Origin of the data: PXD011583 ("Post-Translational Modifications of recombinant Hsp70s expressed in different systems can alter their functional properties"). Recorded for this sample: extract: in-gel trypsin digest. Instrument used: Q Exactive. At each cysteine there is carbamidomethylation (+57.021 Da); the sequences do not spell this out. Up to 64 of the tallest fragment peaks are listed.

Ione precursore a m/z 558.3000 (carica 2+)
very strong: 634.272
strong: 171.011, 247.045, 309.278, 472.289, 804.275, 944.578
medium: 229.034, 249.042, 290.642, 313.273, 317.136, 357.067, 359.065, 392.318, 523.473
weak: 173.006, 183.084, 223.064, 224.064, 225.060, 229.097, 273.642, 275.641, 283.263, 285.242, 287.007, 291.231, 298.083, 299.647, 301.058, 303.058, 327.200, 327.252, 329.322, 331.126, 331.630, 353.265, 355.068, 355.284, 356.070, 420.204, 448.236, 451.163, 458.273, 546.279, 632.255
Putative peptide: unassigned
Observed mass: 1114.585 Da